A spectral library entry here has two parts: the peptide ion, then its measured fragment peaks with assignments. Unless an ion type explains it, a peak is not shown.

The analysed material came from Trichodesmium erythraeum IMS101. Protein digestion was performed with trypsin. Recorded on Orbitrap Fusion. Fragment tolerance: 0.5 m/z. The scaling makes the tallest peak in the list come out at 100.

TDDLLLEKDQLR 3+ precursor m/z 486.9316
175.15 18 y1
189.10 18 a2
217.11 15 b2
330.17 10 y5 2+
332.10 26 b3
416.26 48 y3
417.29 14 y3 iso1
451.21 27 y7 2+
507.78 20 y8 2+
531.30 45 y4
532.21 12 y4 iso1
564.31 12 y9 2+
621.79 13 y10 2+
659.31 56 y5
660.33 17 y5 iso1
770.36 10 y6-H2O
788.39 100 y6
789.36 47 y6 iso1
901.41 80 y7
902.44 42 y7 iso1
1014.55 24 y8
1015.53 17 y8 iso1
Posterior probability: 0.99

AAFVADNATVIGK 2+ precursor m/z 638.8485
143.16 14 b2
147.10 14 y1
186.14 13 y2-H2O
204.14 35 y2
290.15 69 b3
317.18 46 y3
361.14 14 a4
416.26 27 y4
432.24 19 a5
517.32 13 y5
588.34 12 y6
671.36 15 b7-H2O
685.33 13 y7-NH3
702.33 16 y7
817.37 38 y8
818.39 16 y8 iso1
844.38 14 b9-NH3
888.38 100 y9
889.41 36 y9 iso1
987.45 23 y10
Posterior probability: 0.99

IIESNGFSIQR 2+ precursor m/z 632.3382
175.05 9 y1
199.14 66 a2
227.13 21 b2
286.15 5 y2-NH3
303.15 7 y2
356.23 4 b3
416.22 7 y3
503.28 23 y4
504.24 6 y4 iso1
650.34 7 y5
651.41 4 y5 iso1
707.35 28 y6
708.29 8 y6 iso1
821.35 26 y7
822.39 7 y7 iso1
890.36 5 y8-H2O
891.41 7 y8-NH3
908.45 62 y8
909.39 20 y8 iso1
1019.48 16 y9-H2O
1020.45 19 y9-NH3
1021.39 9 y9-NH3 iso1
1037.42 100 y9
1150.51 11 y10
1151.55 7 y10 iso1
Posterior probability: 0.99

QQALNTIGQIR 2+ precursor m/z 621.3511
175.10 18 y1
239.14 24 b2-H2O
240.14 35 b2-NH3
257.09 22 b2
271.06 17 y2-NH3
310.13 33 b3-H2O
311.14 52 b3-NH3
473.23 36 y4
586.24 34 y5
612.32 86 prec-H2O 2+
687.39 63 y6
688.35 18 y6 iso1
752.34 23 b7-NH3
784.36 38 y7-NH3
801.41 100 y7
802.39 44 y7 iso1
914.49 30 y8
985.53 82 y9
986.38 36 y9 iso1
1067.51 18 b10
Posterior probability: 0.99